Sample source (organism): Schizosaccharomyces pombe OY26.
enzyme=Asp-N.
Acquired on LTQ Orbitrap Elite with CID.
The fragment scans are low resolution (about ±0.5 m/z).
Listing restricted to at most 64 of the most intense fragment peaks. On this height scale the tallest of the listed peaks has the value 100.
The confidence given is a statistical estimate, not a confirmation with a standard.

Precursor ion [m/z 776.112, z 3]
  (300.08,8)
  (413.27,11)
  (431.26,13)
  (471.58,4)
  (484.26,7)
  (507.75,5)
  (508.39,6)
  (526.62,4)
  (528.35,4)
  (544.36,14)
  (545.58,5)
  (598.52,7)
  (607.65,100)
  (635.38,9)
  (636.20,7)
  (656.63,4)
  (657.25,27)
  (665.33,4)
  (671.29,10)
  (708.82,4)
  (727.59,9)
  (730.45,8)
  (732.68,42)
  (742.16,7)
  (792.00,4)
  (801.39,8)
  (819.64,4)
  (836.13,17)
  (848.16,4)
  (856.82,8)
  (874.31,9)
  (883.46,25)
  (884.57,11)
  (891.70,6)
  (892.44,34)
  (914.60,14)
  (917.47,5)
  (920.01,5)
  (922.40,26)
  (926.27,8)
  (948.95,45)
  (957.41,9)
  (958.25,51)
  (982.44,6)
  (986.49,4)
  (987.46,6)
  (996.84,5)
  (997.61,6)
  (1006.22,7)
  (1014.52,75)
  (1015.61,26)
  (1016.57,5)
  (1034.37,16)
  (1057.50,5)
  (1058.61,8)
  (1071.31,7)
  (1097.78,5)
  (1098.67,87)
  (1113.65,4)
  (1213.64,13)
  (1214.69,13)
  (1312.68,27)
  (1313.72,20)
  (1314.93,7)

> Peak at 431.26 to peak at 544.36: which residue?
A residue mass of 113.08, that of leucine or isoleucine (L/I), matches the observed gap of 113.10.

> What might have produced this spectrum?
DALLAMEELARVPFLILGNKI [near certain]

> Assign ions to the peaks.
y(4) 431.26 | y(5) 544.36 | y(8) 917.47 | y(10) 1113.65 | y(11)++ 635.38 | y(12)++ 671.29 | y(13)++ 727.59 | y(14)++ 792.00 | y(15)++ 856.82 | y(16)++ 922.40 | y(17)++ 957.41 | b(3) 300.08 | b(4) 413.27 | b(5) 484.26 | b(9) 986.49 | b(10) 1057.50 | b(11) 1213.64 | b(11)++ 607.65 | b(12) 1312.68 | b(16)++ 892.44 | b(17)++ 948.95 | b(19)++ 1034.37 | b(20)+++ 732.68 | y(9)-NH3 997.61 | b(12)++ or y(6) 657.25 | b(16)-NH3++ or b(16)-H2O++ 883.46 | y(9) or y(18)++ 1014.52 | b(12) isotope 1313.72

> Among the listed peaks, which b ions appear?
b3, b4, b5, b9, b10, b11, b12, b16, b17, b19 and b20.

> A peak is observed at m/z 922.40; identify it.
m/z: 922.40 | Ion: y(16)++ | Description: the last 16 residues (MEELARVPFLILGNKI), charge 2+

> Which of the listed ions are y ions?
y4, y5, y8, y10, y11, y12, y13, y14, y15, y16 and y17.